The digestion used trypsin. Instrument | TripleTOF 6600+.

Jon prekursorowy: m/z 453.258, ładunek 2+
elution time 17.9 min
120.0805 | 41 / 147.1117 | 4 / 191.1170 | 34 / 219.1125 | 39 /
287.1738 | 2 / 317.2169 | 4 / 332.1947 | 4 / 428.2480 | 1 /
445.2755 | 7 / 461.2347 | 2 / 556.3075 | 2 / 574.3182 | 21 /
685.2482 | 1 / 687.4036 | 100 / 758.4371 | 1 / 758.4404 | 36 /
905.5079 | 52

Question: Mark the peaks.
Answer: 120.0805 is immonium F, 147.1117 is y1+, 191.1170 is a2+, 219.1125 is b2+, 317.2169 is y3+, 332.1947 is b3+, 428.2480 is y4-NH3+, 445.2755 is y4+, 461.2347 is b4+, 556.3075 is y5-H2O+, 574.3182 is y5+, 687.4036 is y6+, 758.4404 is y7+, 905.5079 is p+

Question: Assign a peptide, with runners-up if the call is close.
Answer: FALEQGLK
Certainty: firm

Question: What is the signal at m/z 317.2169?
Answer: The ion at m/z 317.2169 is y3+, corresponding to the last 3 residues (GLK), charge 1+.

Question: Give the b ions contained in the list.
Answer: b2, b3 and b4.

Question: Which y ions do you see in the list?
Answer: y1, y3, y4, y5, y6 and y7.